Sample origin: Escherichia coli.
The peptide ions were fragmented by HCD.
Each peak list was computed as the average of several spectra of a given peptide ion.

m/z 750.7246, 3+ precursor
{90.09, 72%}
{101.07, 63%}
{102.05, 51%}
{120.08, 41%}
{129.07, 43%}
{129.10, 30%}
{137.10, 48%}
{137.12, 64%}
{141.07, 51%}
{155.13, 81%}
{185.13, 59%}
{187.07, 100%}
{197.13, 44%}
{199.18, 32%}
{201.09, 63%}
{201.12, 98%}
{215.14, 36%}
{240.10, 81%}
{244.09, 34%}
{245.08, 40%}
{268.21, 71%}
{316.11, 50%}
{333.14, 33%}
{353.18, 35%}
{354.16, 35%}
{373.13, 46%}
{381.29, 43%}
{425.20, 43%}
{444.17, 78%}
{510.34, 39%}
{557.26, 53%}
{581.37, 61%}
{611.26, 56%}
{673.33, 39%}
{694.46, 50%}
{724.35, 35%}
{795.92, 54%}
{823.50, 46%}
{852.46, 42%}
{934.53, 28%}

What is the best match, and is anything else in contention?
ADEQILDIGDASAQELAEILK(+8.01)
Probability: 0.99

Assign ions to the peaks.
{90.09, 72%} [?]
{101.07, 63%} [imm. Q]
{102.05, 51%} [imm. E]
{120.08, 41%} [?]
{129.07, 43%} [?]
{129.10, 30%} [?]
{137.10, 48%} [?]
{137.12, 64%} [y1-H2O]
{141.07, 51%} [?]
{155.13, 81%} [y1]
{185.13, 59%} [?]
{187.07, 100%} [b2]
{197.13, 44%} [?]
{199.18, 32%} [?]
{201.09, 63%} [?]
{201.12, 98%} [?]
{215.14, 36%} [?]
{240.10, 81%} [?]
{244.09, 34%} [GDA internal]
{245.08, 40%} [?]
{268.21, 71%} [y2]
{316.11, 50%} [b3]
{333.14, 33%} [?]
{353.18, 35%} [?]
{354.16, 35%} [?]
{373.13, 46%} [DEQ internal]
{381.29, 43%} [y3]
{425.20, 43%} [?]
{444.17, 78%} [b4]
{510.34, 39%} [y4]
{557.26, 53%} [b5]
{581.37, 61%} [y5]
{611.26, 56%} [?]
{673.33, 39%} [?]
{694.46, 50%} [y6]
{724.35, 35%} [?]
{795.92, 54%} [?]
{823.50, 46%} [y7]
{852.46, 42%} [?]
{934.53, 28%} [y8-NH3]

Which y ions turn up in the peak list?
y1, y2, y3, y4, y5, y6 and y7.

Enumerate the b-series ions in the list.
b2, b3, b4 and b5.